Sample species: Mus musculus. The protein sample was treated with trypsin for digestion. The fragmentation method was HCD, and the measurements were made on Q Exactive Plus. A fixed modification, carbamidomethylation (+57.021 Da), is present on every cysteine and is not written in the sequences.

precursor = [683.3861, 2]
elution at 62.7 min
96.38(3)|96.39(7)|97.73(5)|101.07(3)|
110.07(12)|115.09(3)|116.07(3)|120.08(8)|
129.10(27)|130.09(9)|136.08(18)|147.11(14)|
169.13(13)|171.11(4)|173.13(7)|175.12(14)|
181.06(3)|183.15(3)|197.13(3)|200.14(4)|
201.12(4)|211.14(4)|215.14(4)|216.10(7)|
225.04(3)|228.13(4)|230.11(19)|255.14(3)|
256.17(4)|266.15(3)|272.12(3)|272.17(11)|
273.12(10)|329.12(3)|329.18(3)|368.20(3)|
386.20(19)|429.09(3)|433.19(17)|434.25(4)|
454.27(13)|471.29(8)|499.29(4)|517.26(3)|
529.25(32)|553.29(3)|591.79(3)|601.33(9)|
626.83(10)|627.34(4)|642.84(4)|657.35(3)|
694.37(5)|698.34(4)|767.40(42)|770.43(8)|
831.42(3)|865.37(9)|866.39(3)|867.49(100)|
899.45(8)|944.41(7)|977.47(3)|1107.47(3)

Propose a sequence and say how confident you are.
IGTNLPLKPCPR (99%)

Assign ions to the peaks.
* 175.12 = y1
* 272.17 = y2
* 529.25 = y4
* 657.35 = y5
* 770.43 = y6
* 867.49 = y7
* 434.25 = y7 2+
* 171.11 = b2
* 386.20 = b4
* 499.29 = b5
* 255.14 = y2-NH3
* 368.20 = b4-H2O
* 471.29 = a5
* 273.12 = internal GTN
* 329.18 = internal TNL

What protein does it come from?
Mitochondrial fission regulator 1-like (Mtfr1l, Q9CWE0), residues 25 to 36.

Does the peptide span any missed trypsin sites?
None were missed.